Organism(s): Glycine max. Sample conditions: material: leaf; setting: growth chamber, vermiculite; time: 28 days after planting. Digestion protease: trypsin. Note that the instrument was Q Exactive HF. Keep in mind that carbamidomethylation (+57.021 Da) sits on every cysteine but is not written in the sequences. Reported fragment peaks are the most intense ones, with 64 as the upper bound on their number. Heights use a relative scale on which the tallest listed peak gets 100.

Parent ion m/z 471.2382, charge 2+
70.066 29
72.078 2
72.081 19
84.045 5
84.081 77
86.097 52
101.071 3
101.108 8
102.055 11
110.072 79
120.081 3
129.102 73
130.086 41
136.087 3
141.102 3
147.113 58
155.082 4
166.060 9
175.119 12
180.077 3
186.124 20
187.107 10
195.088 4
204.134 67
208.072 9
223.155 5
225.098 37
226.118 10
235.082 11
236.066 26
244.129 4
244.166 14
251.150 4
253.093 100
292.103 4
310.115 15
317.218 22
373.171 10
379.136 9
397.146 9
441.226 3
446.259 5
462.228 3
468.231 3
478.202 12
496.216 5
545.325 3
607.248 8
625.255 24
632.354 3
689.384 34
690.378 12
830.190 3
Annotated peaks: 72.081 (imm V); 84.045 (imm E-H2O); 84.081 (imm K-NH3); 86.097 (imm L/I); 101.108 (imm K); 102.055 (imm E); 110.072 (imm H); 129.102 (y1-H2O+); 130.086 (y1-NH3+); 147.113 (y1+); 186.124 (y2-H2O+); 187.107 (y2-NH3+); 195.088 (internal HG); 204.134 (y2+); 225.098 (a2+); 226.118 (internal GSV-H2O); 235.082 (b2-H2O+); 244.129 (internal GSV); 253.093 (b2+); 292.103 (b3-H2O+); 310.115 (b3+); 317.218 (y3+); 373.171 (internal GSVE); 379.136 (b4-H2O+); 397.146 (b4+); 446.259 (y4+); 462.228 (precursor-H2O++); 478.202 (b5-H2O+); 496.216 (b5+); 545.325 (y5+); 607.248 (b6-H2O+); 625.255 (b6+); 632.354 (y6+); 689.384 (y7+)
Candidate peptides:
1) DHGSVELGK	0.99
Formula: C39H64N12O15
Calculated mass: 940.4614 Da
Intensity explained: 85%
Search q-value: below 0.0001
Measured neutral mass: 940.462 Da
Order taken from the database: D1-H2